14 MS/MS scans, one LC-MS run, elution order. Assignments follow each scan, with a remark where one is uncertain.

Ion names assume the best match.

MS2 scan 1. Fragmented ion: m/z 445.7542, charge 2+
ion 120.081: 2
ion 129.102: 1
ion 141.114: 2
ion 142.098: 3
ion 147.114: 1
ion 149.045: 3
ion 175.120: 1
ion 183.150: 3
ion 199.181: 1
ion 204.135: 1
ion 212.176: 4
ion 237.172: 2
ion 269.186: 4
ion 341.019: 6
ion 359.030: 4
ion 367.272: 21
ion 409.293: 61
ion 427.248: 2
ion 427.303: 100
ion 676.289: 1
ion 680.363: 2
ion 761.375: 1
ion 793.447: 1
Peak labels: 147.114 = y(1)+, 204.135 = y(2)+, 680.363 = y(6)+, 793.447 = y(7)+, 129.102 = y(1)-H2O+, 183.150 = a(2)+, 120.081 = imm F
Best candidate: PLEFSLGK
Probability correct: 0.85
Modified residues: none; Explained intensity: 5%; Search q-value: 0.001

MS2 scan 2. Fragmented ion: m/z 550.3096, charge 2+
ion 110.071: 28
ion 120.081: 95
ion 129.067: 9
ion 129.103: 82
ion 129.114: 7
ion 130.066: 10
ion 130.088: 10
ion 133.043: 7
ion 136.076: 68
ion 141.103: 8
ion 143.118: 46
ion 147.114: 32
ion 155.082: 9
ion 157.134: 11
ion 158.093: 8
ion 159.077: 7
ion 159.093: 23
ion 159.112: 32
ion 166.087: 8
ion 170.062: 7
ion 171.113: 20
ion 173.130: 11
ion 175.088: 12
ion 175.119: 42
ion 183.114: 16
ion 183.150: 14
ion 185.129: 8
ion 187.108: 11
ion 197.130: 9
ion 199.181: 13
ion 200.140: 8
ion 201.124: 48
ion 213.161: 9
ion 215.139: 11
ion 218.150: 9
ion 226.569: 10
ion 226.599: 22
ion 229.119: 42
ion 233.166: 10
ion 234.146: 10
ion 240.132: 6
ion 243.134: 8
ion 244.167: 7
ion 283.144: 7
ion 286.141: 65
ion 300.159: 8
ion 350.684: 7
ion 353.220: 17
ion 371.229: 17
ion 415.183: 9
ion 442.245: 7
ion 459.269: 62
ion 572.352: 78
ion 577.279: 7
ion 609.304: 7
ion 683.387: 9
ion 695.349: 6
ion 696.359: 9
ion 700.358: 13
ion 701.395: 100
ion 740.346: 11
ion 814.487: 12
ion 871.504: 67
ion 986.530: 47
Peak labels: 175.119 = y(1)+, 459.269 = y(4)+, 572.352 = y(5)+, 701.395 = y(6)+, 814.487 = y(7)+, 871.504 = y(8)+, 986.530 = y(9)+, 229.119 = b(2)+, 286.141 = b(3)+, 158.093 = y(1)-NH3+, 442.245 = y(4)-NH3+, 683.387 = y(6)-H2O+, 201.124 = a(2)+, 143.118 = internal GL-CO, 171.113 = internal GL, 215.139 = internal LE-CO, 243.134 = internal LE, 300.159 = internal GLE, 415.183 = internal DGLE, 129.114 = imm R
Best candidate: LDGLEIGQVR
Probability correct: 0.99
Modified residues: none; Explained intensity: 49%; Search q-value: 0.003; Protein: ATP synthase subunit alpha, chloroplastic (atpA, P56757)

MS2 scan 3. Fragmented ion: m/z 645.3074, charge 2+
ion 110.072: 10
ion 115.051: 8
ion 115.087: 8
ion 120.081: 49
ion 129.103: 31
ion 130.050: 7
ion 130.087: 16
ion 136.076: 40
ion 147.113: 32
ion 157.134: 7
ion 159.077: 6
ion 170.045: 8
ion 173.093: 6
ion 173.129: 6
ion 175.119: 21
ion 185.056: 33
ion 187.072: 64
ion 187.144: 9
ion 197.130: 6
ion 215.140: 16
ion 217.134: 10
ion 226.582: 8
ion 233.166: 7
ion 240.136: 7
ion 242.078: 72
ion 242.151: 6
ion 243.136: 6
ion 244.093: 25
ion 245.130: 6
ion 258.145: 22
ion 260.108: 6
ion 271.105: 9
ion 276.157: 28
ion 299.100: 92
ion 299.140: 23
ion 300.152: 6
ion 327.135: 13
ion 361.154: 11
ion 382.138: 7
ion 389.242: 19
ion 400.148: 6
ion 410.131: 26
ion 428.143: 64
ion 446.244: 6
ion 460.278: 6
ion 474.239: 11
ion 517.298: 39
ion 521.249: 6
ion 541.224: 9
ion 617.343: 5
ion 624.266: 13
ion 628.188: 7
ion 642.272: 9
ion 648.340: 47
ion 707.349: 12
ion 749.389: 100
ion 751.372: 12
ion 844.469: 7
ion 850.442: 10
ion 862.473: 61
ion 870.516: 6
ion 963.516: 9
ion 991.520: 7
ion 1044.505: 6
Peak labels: 147.113 = y(1)+, 276.157 = y(2)+, 389.242 = y(3)+, 460.278 = y(4)+, 517.298 = y(5)+, 648.340 = y(6)+, 749.389 = y(7)+, 862.473 = y(8)+, 991.520 = y(9)+, 185.056 = b(2)+, 242.078 = b(3)+, 299.100 = b(4)+, 428.143 = b(5)+, 541.224 = b(6)+, 642.272 = b(7)+, 129.103 = y(1)-H2O+, 130.087 = y(1)-NH3+, 258.145 = y(2)-H2O+, 844.469 = y(8)-H2O+, 410.131 = b(5)-H2O+, 624.266 = b(7)-H2O+, 271.105 = a(4)+, 400.148 = a(5)+, 115.051 = internal GG, 159.077 = internal GE-CO, 187.072 = internal GE, 187.144 = internal LT-CO, 197.130 = internal LT-H2O, 215.140 = internal LT, 242.151 = internal GAI, 243.136 = internal EL, 244.093 = internal GGE, 260.108 = internal MGA, 361.154 = internal TMGA
Best candidate: SN[-17.0265]GGELTMGAIEK
Probability correct: 0.75

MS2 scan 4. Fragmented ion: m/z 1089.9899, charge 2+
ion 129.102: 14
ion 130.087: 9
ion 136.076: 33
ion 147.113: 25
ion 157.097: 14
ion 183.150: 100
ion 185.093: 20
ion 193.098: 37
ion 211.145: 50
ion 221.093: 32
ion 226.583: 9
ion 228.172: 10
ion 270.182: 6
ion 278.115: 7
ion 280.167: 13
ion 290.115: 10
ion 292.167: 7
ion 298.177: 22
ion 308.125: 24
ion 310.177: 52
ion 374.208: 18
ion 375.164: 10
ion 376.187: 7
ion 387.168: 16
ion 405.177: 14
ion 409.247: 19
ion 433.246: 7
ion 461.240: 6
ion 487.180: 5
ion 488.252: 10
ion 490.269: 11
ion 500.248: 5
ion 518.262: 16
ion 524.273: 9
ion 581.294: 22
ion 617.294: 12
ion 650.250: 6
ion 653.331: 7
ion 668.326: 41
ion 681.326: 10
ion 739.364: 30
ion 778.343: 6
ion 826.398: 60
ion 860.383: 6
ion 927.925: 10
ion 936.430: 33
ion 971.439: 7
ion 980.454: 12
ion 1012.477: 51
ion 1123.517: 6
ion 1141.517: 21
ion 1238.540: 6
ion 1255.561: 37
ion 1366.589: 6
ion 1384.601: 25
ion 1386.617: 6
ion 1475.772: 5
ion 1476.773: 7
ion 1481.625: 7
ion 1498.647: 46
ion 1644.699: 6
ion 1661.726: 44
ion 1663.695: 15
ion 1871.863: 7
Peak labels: 147.113 = y(1)+, 310.177 = y(2)+, 409.247 = y(3)+, 524.273 = y(4)+, 581.294 = y(5)+, 668.326 = y(6)+, 739.364 = y(7)+, 826.398 = y(8)+, 1012.477 = y(9)+, 1141.517 = y(10)+, 1255.561 = y(11)+, 1384.601 = y(12)+, 1498.647 = y(13)+, 1661.726 = y(14)+, 1871.863 = y(16)+, 936.430 = y(16)++, 221.093 = b(2)+, 308.125 = b(3)+, 405.177 = b(4)+, 518.262 = b(5)+, 681.326 = b(6)+, 129.102 = y(1)-H2O+, 130.087 = y(1)-NH3+, 292.167 = y(2)-H2O+, 1123.517 = y(10)-H2O+, 1238.540 = y(11)-NH3+, 1366.589 = y(12)-H2O+, 1481.625 = y(13)-NH3+, 1644.699 = y(14)-NH3+, 971.439 = y(17)-NH3++, 290.115 = b(3)-H2O+, 387.168 = b(4)-H2O+, 500.248 = b(5)-H2O+, 778.343 = b(7)-NH3+, 193.098 = a(2)+, 490.269 = a(5)+, 653.331 = a(6)+, 157.097 = internal SP-CO, 183.150 = internal PI-CO, 185.093 = internal SP, 211.145 = internal PI, 278.115 = internal YN, 280.167 = internal SPI-H2O, 298.177 = internal SPI, 374.208 = internal PIY, 461.240 = internal YSPI, 487.180 = internal NENE, 488.252 = internal PIYN, 617.294 = internal PIYNE, 136.076 = imm Y
Best candidate: GYSPIYNENEWSASGDVYK
Probability correct: 0.99
Modified residues: none; Explained intensity: 90%; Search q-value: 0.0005; Protein: Photosystem II 10 kDa polypeptide, chloroplastic (PSBR, P27202)

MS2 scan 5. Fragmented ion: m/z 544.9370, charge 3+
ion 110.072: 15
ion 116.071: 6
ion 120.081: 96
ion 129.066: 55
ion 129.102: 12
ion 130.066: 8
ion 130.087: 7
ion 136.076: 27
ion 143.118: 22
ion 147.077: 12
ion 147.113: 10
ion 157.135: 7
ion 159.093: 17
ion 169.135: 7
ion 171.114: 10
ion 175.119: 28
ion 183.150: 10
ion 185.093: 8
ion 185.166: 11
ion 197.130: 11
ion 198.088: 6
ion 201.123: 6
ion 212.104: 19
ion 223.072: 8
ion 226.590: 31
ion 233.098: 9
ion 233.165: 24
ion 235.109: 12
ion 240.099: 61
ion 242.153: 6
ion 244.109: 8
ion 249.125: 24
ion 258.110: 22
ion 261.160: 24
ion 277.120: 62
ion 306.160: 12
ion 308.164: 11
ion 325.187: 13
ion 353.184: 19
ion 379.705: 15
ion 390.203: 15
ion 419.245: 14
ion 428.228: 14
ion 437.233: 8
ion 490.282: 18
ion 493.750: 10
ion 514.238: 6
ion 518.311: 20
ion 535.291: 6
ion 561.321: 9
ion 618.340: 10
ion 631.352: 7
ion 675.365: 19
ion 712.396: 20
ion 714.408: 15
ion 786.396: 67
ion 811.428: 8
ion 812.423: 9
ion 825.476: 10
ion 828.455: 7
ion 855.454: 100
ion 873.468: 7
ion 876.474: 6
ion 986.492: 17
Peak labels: none made
Best candidate: unassigned

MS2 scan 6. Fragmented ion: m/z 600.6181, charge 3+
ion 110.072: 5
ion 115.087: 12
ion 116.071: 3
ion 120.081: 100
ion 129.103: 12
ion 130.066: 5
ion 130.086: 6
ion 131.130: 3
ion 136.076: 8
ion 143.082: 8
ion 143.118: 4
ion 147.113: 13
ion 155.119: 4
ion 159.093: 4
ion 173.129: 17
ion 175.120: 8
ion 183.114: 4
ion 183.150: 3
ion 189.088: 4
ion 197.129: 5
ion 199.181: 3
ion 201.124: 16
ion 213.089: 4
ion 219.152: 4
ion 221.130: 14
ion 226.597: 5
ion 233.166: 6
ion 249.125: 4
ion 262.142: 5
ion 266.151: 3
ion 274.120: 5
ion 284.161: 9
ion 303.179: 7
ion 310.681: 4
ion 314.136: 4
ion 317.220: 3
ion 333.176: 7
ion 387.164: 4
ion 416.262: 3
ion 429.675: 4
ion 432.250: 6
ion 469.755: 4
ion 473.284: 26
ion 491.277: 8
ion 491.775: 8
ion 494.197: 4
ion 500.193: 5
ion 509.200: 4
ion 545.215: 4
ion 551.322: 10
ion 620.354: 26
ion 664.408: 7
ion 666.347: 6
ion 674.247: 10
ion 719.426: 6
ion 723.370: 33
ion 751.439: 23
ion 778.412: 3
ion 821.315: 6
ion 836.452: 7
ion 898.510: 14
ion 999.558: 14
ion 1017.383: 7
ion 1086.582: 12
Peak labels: 147.113 = y(1)+, 262.142 = y(2)+, 333.176 = y(3)+, 432.250 = y(4)+, 666.347 = y(6)+, 723.370 = y(7)+, 836.452 = y(8)+, 143.082 = b(2)+, 129.103 = y(1)-H2O+, 130.086 = y(1)-NH3+, 115.087 = a(2)+, 314.136 = internal PDT, 674.247 = internal PDTC[+57.0215]AE, 120.081 = imm F
Best candidate: AAPDTC[+57.0215]AEFLGSFVADK as its M+1 isotope
Probability correct: 0.99
Modified residues: carbamidomethylation on C6; Explained intensity: 39%; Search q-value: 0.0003

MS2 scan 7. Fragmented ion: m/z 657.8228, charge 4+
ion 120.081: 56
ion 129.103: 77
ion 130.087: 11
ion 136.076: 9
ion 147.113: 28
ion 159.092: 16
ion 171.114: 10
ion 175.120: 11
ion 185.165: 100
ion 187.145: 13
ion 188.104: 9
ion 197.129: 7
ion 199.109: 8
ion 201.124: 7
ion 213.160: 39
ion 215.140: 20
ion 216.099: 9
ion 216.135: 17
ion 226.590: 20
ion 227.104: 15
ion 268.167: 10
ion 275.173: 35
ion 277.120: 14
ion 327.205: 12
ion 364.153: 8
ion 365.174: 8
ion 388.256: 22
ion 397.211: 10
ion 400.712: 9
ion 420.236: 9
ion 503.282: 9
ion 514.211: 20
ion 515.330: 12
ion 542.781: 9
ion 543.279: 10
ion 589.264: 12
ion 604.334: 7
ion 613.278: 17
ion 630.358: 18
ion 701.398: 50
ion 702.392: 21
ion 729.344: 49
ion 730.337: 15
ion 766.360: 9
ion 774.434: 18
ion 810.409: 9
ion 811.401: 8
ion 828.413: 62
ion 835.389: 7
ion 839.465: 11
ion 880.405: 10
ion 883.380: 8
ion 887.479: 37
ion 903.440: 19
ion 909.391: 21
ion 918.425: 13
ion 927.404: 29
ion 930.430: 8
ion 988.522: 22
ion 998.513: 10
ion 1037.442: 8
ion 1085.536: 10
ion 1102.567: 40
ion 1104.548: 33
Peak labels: 147.113 = y(1)+, 275.173 = y(3)+, 388.256 = y(4)+, 503.282 = y(5)+, 604.334 = y(6)+, 927.404 = y(9)+, 216.135 = b(2)+, 543.279 = b(5)+, 729.344 = b(7)+, 365.174 = b(7)++, 828.413 = b(8)+, 998.513 = b(10)+, 129.103 = y(1)-H2O+, 130.087 = y(1)-NH3+, 201.124 = y(2)-NH3+, 909.391 = y(9)-H2O+, 1037.442 = y(10)-H2O+, 835.389 = y(16)-H2O++, 199.109 = b(2)-NH3+, 810.409 = b(8)-H2O+, 364.153 = internal FES, 120.081 = imm F
Best candidate: SKPETGEVIGVFESLQPSDTDLGAK and an aluminium ion in place of three protons (+23.958 Da), position not fixed by the fragments
Probability correct: 0.90

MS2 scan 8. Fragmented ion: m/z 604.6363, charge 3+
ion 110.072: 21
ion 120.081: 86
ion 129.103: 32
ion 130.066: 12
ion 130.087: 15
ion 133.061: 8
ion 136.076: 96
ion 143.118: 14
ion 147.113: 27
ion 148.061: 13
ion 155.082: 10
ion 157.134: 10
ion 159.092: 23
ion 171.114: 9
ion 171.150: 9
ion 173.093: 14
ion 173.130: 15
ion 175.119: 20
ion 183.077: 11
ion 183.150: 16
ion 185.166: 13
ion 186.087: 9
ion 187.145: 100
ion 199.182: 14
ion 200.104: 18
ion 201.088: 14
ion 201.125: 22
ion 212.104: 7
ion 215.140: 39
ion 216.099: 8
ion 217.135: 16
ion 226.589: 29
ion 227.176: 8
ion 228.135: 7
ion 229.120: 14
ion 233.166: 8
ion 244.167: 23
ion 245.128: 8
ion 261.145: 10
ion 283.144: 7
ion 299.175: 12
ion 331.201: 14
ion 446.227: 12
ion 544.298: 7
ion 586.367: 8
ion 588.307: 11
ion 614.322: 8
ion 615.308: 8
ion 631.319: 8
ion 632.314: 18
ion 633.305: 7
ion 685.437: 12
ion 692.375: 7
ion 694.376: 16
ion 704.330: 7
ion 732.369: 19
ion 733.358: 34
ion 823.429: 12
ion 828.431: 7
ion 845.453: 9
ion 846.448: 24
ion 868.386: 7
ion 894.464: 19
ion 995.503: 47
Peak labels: 147.113 = y(1)+, 244.167 = y(2)+, 331.201 = y(3)+, 446.227 = y(4)+, 632.314 = y(5)+, 733.358 = y(6)+, 846.448 = y(7)+, 200.104 = b(2)+, 299.175 = b(3)+, 704.330 = b(6)+, 129.103 = y(1)-H2O+, 130.087 = y(1)-NH3+, 828.431 = y(7)-H2O+, 183.077 = b(2)-NH3+, 120.081 = imm F, 136.076 = imm Y, 159.092 = imm W
Best candidate: AQVEEFYVITWN[+0.9840]SPK
Probability correct: 0.99
Modified residues: deamidation on N12; Explained intensity: 39%; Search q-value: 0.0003

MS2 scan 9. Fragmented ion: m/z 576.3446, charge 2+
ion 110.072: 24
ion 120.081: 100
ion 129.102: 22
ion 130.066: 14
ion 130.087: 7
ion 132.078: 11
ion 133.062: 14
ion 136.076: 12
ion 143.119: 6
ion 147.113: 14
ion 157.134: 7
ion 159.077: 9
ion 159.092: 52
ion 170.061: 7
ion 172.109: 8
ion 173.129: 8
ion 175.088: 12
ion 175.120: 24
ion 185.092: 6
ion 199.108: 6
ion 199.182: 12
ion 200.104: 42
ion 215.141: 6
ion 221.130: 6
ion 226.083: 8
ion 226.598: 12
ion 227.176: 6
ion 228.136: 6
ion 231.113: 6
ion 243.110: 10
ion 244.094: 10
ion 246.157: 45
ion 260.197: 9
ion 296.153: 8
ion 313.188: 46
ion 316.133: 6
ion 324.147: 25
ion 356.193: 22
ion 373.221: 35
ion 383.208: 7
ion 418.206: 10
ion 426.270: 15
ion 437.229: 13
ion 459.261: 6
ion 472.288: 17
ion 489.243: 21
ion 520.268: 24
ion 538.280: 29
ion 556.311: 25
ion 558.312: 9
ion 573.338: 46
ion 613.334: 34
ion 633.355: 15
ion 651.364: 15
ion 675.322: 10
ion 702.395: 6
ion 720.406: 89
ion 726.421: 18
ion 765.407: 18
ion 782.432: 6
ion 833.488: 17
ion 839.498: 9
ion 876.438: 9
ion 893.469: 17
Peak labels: 147.113 = y(1)+, 459.261 = y(5)+, 556.311 = y(6)+, 613.334 = y(7)+, 726.421 = y(8)+, 839.498 = y(9)+, 200.104 = b(2)+, 313.188 = b(3)+, 426.270 = b(4)+, 129.102 = y(1)-H2O+, 130.087 = y(1)-NH3+, 172.109 = a(2)+
Best candidate: [+43.0058]-GVLLIGPPGTGK
Probability correct: 0.85
Modified residues: carbamylation on the N-terminus; Explained intensity: 21%; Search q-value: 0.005

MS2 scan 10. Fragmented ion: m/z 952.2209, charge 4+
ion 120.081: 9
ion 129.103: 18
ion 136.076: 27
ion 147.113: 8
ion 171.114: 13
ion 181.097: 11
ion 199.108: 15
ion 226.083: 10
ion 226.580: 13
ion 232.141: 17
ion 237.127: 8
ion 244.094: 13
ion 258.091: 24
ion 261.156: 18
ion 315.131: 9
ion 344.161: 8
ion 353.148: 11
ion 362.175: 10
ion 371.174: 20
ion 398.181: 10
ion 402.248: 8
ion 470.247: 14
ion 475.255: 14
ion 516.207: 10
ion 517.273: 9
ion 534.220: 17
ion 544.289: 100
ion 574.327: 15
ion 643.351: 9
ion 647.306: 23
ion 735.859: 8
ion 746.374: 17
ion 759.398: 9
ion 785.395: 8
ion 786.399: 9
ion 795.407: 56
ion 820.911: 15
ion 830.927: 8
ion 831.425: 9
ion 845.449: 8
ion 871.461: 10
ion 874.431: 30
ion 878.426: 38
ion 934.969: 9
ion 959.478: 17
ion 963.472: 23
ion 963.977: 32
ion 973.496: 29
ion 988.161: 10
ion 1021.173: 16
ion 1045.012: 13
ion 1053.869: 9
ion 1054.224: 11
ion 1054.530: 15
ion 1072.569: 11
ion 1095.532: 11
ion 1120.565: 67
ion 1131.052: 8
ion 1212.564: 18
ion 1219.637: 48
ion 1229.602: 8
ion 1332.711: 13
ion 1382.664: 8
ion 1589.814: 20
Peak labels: 147.113 = y(1)+, 261.156 = y(2)+, 544.289 = y(4)+, 643.351 = y(5)+, 959.478 = y(8)+, 1072.569 = y(9)+, 735.859 = y(12)++, 785.395 = y(13)++, 820.911 = y(14)++, 878.426 = y(15)++, 934.969 = y(16)++, 963.472 = y(17)++, 1045.012 = y(18)++, 1095.532 = y(19)++, 1131.052 = y(20)++, 1053.869 = y(28)+++, 534.220 = b(5)+, 647.306 = b(6)+, 746.374 = b(7)+, 845.449 = b(8)+, 1120.565 = b(31)+++, 129.103 = y(1)-H2O+, 1229.602 = y(22)-NH3++, 353.148 = b(4)-H2O+, 516.207 = b(5)-H2O+, 171.114 = internal GI, 181.097 = internal PT-H2O, 199.108 = internal PT, 226.083 = internal EN-H2O, 244.094 = internal EN, 344.161 = internal PTY-H2O, 362.175 = internal PTY, 398.181 = internal PWN, 475.255 = internal PTYL, 574.327 = internal PTYLV, 136.076 = imm Y, 963.977 = y(17)++ iso1
Best candidate: GDPTYLVVENDKTLATYGIN[+0.9840]AVC[+57.0215]THLGC[+57.0215]VVPWNK
Probability correct: 0.98
Modified residues: deamidation on N20, carbamidomethylation on C23 and carbamidomethylation on C28; Explained intensity: 59%; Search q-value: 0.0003

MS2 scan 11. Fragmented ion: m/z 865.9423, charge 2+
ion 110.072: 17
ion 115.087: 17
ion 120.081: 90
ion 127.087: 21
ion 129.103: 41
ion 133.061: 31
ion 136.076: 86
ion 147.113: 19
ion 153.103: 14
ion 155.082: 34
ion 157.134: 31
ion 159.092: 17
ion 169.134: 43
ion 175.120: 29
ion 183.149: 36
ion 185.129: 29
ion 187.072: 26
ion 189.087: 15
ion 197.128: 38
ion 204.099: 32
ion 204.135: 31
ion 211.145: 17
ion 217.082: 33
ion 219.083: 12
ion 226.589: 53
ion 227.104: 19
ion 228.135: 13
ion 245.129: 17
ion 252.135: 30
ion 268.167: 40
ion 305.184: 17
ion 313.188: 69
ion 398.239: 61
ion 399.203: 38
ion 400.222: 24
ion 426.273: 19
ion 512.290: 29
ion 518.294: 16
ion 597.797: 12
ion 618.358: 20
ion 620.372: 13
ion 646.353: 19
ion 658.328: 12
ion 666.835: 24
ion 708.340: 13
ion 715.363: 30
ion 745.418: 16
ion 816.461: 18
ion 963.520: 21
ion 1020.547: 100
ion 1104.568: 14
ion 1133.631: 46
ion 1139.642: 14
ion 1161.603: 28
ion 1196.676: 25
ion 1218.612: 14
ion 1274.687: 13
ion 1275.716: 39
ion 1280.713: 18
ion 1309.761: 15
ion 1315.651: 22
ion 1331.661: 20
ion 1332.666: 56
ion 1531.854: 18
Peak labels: 133.061 = y(1)+, 204.099 = y(2)+, 400.222 = y(4)+, 155.082 = b(2)+, 268.167 = b(3)+, 1331.661 = b(12)+, 187.072 = y(2)-NH3+, 127.087 = a(2)+, 110.072 = imm H
Best candidate: GPLENLLDHLDNPVAN
Probability correct: 0.55

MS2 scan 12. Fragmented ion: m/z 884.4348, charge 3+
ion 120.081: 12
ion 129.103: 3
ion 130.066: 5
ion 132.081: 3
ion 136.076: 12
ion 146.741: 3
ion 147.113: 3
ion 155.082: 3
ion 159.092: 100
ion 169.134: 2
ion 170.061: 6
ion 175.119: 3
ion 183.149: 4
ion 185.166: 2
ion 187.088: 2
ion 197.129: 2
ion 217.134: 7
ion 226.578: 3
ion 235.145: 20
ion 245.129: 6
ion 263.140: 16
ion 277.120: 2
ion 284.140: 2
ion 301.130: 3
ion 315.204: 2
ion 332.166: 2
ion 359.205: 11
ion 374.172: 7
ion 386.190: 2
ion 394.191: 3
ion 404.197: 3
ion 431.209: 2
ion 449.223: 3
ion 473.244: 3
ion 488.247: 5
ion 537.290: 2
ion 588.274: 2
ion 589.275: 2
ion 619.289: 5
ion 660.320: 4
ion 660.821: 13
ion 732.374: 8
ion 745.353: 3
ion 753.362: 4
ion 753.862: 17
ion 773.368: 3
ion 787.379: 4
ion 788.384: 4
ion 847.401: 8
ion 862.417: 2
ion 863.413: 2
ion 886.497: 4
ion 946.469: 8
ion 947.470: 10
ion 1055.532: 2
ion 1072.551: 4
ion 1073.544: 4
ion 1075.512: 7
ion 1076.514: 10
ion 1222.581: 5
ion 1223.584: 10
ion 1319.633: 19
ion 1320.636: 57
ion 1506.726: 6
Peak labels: none made
Best candidate: unassigned

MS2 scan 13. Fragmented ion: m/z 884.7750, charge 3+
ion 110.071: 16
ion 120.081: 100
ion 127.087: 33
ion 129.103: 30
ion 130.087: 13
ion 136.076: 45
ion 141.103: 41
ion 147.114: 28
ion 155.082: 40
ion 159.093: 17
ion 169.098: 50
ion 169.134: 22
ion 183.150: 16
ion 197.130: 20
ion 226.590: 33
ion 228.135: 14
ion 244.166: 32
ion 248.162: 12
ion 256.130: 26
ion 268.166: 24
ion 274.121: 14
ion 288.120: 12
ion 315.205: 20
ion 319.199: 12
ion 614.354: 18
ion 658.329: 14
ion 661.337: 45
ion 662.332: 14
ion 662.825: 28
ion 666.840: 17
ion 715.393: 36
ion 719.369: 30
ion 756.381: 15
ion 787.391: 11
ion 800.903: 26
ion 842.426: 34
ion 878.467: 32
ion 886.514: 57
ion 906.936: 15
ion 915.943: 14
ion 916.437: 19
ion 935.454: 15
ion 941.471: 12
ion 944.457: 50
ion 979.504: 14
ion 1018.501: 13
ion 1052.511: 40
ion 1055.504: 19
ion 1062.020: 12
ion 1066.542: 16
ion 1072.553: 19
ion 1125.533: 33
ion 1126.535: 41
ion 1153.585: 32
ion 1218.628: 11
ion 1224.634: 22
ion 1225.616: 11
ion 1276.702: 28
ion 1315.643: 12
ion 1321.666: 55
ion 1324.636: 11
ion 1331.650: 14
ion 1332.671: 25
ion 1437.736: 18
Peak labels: 147.114 = y(1)+, 248.162 = y(2)+, 319.199 = y(3)+, 1125.533 = y(10)+, 1321.666 = y(12)+, 661.337 = y(12)++, 155.082 = b(2)+, 268.166 = b(3)+, 1331.650 = b(12)+, 129.103 = y(1)-H2O+, 130.087 = y(1)-NH3+, 127.087 = a(2)+, 110.071 = imm H, 120.081 = imm F, 159.093 = imm W, 1126.535 = y(10)+ iso1
Best candidate: GPLENLLDHLDNPVANNAW[+31.9898]AFATK
Probability correct: 0.35

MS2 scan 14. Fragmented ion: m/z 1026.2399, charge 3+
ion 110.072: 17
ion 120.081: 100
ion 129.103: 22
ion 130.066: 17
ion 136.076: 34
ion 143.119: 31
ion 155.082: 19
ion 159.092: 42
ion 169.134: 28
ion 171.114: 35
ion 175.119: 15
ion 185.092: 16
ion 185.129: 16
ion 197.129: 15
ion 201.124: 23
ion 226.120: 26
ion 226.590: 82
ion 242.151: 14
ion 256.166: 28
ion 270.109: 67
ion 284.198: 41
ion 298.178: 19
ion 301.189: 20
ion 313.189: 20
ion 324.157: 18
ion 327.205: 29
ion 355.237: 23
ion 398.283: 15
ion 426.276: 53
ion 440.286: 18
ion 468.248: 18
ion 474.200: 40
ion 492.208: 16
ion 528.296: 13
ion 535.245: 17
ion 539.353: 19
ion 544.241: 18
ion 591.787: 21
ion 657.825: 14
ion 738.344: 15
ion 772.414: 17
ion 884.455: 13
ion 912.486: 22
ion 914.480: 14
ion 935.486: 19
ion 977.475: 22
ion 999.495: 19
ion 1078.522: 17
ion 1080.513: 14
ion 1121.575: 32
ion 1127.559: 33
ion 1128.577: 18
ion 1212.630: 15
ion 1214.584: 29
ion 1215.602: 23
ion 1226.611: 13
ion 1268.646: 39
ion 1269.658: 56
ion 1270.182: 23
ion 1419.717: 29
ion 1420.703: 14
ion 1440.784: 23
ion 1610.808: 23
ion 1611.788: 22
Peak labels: 528.296 = y(4)+, 772.414 = y(6)+, 1127.559 = y(9)+, 1214.584 = y(10)+, 1440.784 = y(12)+, 1269.658 = y(22)++, 171.114 = b(2)+, 284.198 = b(3)+, 355.237 = b(4)+, 426.276 = b(5)+, 539.353 = b(6)+, 129.103 = y(1)-H2O+, 1212.630 = y(21)-NH3++, 143.119 = a(2)+, 256.166 = internal LAA, 298.178 = internal LPS, 468.248 = internal PQIE, 110.072 = imm H, 120.081 = imm F
Best candidate: AVLAALPSIFPQIESVLLSPQ[+0.9840]EPFPHFK
Probability correct: 0.85
Modified residues: deamidation on Q21; Explained intensity: 36%; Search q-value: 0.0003

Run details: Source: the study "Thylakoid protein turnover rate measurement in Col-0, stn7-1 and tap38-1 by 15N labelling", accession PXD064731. Sample: Arabidopsis thaliana. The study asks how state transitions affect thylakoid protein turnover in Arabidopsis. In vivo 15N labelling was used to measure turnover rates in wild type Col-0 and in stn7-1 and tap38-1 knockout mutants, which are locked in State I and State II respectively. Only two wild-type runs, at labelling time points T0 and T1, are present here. The sample: strain: Col-0; genotype: wild type; treatment: 15N metabolic labelling. Digestion: trypsin. The peptide ions were fragmented by HCD; the mass spectrometer was Orbitrap Exploris 240.